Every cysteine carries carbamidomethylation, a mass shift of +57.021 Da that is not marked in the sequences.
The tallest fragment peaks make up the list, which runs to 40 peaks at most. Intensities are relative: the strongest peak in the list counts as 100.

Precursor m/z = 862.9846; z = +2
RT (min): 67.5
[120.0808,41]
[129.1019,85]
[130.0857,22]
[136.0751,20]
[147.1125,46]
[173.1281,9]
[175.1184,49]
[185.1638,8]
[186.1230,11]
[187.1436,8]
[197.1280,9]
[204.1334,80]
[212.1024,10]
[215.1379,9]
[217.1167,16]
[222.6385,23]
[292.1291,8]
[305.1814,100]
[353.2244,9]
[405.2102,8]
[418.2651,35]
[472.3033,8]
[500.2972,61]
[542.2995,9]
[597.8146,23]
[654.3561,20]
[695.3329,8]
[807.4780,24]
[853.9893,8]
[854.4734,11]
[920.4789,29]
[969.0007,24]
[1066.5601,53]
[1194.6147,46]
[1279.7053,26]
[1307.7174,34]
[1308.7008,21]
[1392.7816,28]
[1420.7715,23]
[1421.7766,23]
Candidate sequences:
* RPVFPPLSGDQLLTGK (high)
Mods: none
Formula: C79H129N21O22
Calculated monoisotopic mass: 1723.9621 Da
Cleavages seen: 9 of 15
Protein match: RNA-binding protein PNO1 (Pno1, Q9CPS7)
Species: Mus musculus
Identified fragments: imm(F) (120.0808), y1-H2O (129.1019), y1-NH3 (130.0857), y1 (147.1125), y2-H2O (186.1230), internal LT-CO (187.1436), internal PV (197.1280), y2 (204.1334), internal LT (215.1379), y3 (305.1814), b3 (353.2244), y4 (418.2651), a4 (472.3033), b4 (500.2972), b11^2 (597.8146), b12^2 (654.3561), b7 (807.4780), parent-H2O^2 (853.9893), parent-NH3^2 (854.4734), b10 (1066.5601), b11 (1194.6147), a12 (1279.7053), b12 (1307.7174), b13 (1420.7715), b13 13C (1421.7766)

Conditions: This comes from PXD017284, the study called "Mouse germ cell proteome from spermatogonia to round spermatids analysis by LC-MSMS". Derived from Mus musculus. The sample: material: male germ cells; fraction: fraction 5. Peptides were generated by digestion with trypsin. Data were collected with HCD fragmentation on Q Exactive HF.